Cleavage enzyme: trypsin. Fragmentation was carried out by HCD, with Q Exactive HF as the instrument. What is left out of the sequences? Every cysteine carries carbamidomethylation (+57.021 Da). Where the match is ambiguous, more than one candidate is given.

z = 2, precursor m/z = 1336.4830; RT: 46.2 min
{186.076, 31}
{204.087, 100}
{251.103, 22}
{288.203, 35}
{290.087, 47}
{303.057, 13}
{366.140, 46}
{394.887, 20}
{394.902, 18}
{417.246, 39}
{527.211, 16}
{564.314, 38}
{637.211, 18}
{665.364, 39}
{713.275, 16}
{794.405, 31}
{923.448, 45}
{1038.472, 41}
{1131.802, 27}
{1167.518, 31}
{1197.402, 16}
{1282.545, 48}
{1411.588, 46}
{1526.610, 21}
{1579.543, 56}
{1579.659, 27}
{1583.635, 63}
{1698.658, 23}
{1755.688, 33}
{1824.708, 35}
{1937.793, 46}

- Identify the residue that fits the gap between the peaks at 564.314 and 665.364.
  Observed 101.050, residue mass 101.048, matched to threonine (T).

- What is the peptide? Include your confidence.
  DYGDGELS(+79.97)GDGDEDEDEETFELR
Confidence in the match: 90%

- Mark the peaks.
  a2 = 251.103 | y2 = 288.203 | y3 = 417.246 | y4 = 564.314 | b6 = 637.211 | y5 = 665.364 | y6 = 794.405 | y7 = 923.448 | y8 = 1038.472 | y9 = 1167.518 | y10 = 1282.545 | y11 = 1411.588 | y12 = 1526.610 | y13 = 1583.635 | y14 = 1698.658 | y15 = 1755.688 | y16-H3PO4 = 1824.708 | y17-H3PO4 = 1937.793

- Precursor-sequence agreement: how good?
  The m/z should be 1336.4876 in theory, so the error is -3.4 ppm.

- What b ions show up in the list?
  b6.